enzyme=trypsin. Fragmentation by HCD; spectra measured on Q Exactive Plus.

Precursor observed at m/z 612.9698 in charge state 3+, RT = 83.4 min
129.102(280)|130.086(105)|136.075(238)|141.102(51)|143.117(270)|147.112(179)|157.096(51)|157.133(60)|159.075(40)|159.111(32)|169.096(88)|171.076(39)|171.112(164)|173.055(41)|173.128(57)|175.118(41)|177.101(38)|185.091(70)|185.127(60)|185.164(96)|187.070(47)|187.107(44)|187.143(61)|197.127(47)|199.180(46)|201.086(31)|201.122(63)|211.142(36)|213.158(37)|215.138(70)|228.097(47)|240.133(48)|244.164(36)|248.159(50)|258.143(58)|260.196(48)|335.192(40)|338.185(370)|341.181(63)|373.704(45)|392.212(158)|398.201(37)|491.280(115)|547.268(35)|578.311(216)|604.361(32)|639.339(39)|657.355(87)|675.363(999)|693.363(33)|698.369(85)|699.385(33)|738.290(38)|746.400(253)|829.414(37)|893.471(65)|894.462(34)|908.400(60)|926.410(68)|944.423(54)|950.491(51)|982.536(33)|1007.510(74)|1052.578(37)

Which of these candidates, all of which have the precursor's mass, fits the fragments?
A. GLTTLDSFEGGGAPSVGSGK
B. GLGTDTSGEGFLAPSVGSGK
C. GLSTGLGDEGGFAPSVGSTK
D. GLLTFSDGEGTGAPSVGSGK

Choice C (GLSTGLGDEGGFAPSVGSTK). Matches (b and y ions) = 2 for A, 2 for B, 16 for C and 2 for D.

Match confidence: 0.99
Ions assigned:
m/z 147.112: y1+
m/z 248.159: y2+
m/z 335.192: y3+
m/z 392.212: y4+
m/z 491.280: y5+
m/z 578.311: y6+
m/z 675.363: y7+
m/z 338.185: y7++
m/z 746.400: y8+
m/z 373.704: y8++
m/z 893.471: y9+
m/z 950.491: y10+
m/z 1007.510: y11+
m/z 171.112: b2+
m/z 258.143: b3+
m/z 944.423: b11+
m/z 129.102: y1-H2O+
m/z 130.086: y1-NH3+
m/z 657.355: y7-H2O+
m/z 240.133: b3-H2O+
m/z 341.181: b4-H2O+
m/z 398.201: b5-H2O+
m/z 926.410: b11-H2O+
m/z 143.117: a2+
m/z 141.102: int(AP-CO)
m/z 157.096: int(VG)
m/z 159.075: int(TG)
m/z 159.111: int(SV-CO)
m/z 169.096: int(AP)
m/z 173.055: int(GD)
m/z 173.128: int(LS-CO)
m/z 185.091: int(PS)
m/z 187.070: int(EG)
m/z 187.107: int(SV)
m/z 201.122: int(LS)